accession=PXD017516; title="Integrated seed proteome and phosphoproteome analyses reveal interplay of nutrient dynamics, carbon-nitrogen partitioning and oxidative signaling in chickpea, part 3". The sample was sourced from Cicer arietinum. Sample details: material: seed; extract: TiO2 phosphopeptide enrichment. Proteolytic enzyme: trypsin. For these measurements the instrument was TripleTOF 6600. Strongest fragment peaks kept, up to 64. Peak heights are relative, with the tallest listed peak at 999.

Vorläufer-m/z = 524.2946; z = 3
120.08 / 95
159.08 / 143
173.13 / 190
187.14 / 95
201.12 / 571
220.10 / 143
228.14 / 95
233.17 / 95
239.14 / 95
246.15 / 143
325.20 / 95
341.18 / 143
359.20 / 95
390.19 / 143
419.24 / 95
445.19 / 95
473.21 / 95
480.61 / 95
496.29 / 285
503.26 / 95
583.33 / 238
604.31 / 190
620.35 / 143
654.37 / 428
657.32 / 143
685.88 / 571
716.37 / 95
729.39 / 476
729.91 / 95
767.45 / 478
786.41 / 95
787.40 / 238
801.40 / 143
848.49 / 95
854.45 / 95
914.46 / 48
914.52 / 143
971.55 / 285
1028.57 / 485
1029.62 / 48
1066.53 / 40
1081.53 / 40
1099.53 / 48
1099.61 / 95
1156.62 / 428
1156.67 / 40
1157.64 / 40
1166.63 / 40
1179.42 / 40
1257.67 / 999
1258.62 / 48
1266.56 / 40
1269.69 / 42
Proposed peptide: ISITGAGGFIASHLAR - 50% / ISITGAGGFIASHIAR - 50%
The I/L forms fit the peaks equally well.
Explained peaks (best match): 1257.67 -> y13; 201.12 -> b2; 685.88 -> y14^2; 1028.57 -> y10; 767.45 -> y7; 729.39 -> y15^2; 654.37 -> y6; 1156.62 -> y12; 496.29 -> y4; 971.55 -> y9; 583.33 -> y5; 159.08 -> internal TG; 246.15 -> y2; 914.52 -> y8; 786.41 -> b9-18; 1099.61 -> y11